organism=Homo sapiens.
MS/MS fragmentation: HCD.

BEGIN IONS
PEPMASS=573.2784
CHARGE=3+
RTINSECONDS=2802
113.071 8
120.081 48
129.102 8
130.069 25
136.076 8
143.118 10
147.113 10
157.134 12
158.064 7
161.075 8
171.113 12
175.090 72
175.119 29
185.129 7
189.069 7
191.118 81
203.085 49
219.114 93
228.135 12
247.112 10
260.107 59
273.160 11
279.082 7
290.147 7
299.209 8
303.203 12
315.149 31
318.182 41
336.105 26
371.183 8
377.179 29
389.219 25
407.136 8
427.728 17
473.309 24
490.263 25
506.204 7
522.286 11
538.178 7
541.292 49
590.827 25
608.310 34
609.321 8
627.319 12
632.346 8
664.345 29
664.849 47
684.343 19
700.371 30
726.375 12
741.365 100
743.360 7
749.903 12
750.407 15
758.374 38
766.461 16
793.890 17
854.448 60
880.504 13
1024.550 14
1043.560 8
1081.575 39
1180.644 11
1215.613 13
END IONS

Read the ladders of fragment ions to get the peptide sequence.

Precursor m/z 573.2784 at 3+ works out to 1716.813 Da neutral mass.

y series, reading in from the C-terminus, initial value water plus a proton (19.018):
y1 175.119: +156.101 = R
y2 290.147: +115.028 = D
y3 377.179: +87.032 = S
y4 490.263: +113.084 = L/I
y5 627.319: +137.056 = H
y6 684.343: +57.024 = G
y7 741.365: +57.022 = G
y8 854.448: +113.083 = L/I
y10 1024.550: +170.102 = maybe A + V, or G + L/I; order not shown
y11 1081.575: +57.025 = G
y12 1180.644: +99.069 = V
MH+ exceeds the last y ion by 537.18, corresponding to an unassigned stretch

b ladder from the N-terminus, baseline proton = 1.007:
b2 203.085: +202.078 = maybe A + M, or D + S, or T + T; order not shown
b3 260.107: +57.022 = G
b5 538.178: +278.071 = maybe D + Y, or M + M(+15.99); order not shown

Putting the steps together: <202.078>G<278.071>VG<170.102>LGGHLSDR. This is not a full sequence. Each L may be isoleucine.

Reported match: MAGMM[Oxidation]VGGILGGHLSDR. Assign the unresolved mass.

202.078: MA, 202.078 by calculation
278.071: MM[Oxidation], 278.076 by calculation
170.102: GI, 170.106 by calculation
Total: 1716.811 Da calculated, 1716.813 Da from the precursor.

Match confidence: fairly high, 95%
Peaks accounted for: 741.365: y7 | 175.090: a2 | 854.448: y8 | 260.107: b3 | 541.292: y11^2 | 203.085: b2 | 664.849: y13^2 13C | 1081.575: y11 | 758.374: y15^2 | 664.345: y13^2 | 377.179: y3 | 175.119: y1 | 336.105: GMM[Oxidation] internal | 590.827: y12^2 | 490.263: y4 | 684.343: y6 | 427.728: y8^2 | 793.890: y16^2 | 1024.550: y10 | 171.113: GI internal | 726.375: y15-CH4SO^2 | 627.319: y5 | 228.135: GGI internal | 1180.644: y12 | 247.112: M[Oxidation]V internal | 143.118: GI-CO internal | 371.183: y7^2 | 161.075: GM-CO internal | 632.346: y13-CH4SO^2 | 189.069: GM internal | 538.178: b5 | 279.082: MM[Oxidation] internal | 290.147: y2